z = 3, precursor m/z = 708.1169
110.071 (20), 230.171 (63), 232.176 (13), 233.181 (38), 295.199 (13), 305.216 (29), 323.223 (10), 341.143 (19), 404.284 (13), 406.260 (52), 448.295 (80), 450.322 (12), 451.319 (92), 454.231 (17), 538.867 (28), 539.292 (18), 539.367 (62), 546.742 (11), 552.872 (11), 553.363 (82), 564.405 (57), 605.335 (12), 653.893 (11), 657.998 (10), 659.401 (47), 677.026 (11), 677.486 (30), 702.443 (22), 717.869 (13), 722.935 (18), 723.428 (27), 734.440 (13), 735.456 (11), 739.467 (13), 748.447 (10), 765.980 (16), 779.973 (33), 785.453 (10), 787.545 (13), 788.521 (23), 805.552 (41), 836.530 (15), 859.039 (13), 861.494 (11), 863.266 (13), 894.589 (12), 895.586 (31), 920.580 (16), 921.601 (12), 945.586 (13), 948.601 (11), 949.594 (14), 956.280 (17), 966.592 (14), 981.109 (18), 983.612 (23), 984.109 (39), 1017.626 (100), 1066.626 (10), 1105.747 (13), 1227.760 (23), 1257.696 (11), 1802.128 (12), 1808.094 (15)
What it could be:
- [+304.2071]-TGK[+304.2071]PIPDQLLK[+304.2071]	0.99
PTMs: a TMTpro tag on the N-terminus, a TMTpro tag on K3 and a TMTpro tag on K11; Chemical formula: C79[13C]21H171N17[15N]6O25; Calculated mass: 2121.3343 Da; Share of listed intensity explained: 54%; Protein match: 3-hydroxyanthranilate 3,4-dioxygenase (HAAO, P46952); Position in protein: 156-166; Order not shown by the fragments: G2-K3, P4-I5
Assignments: 451.319 [y1], 564.405 [y2], 677.486 [y3], 805.552 [y4], 920.580 [y5], 1017.626 [y6], 1227.760 [y8], 859.039 [y10(2+)], 406.260 [b1], 895.586 [b3], 448.295 [b3(2+)], 553.363 [b5(2+)], 659.401 [b7(2+)], 723.428 [b8(2+)], 779.973 [b9(2+)], 836.530 [b10(2+)], 788.521 [y4-NH3], 702.443 [prec-NH3(3+)], 341.143 [int. PDQ], 454.231 [int. IPDQ], 305.216 [intact tag]

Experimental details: The biological material was derived from Homo sapiens. Sample conditions: run type: fraction series; material: spinal cord tissue; extract: high-pH reversed-phase peptide fraction; fraction: 24. Proteins were digested with trypsin. Recorded with HCD fragmentation (instrument: Orbitrap Astral).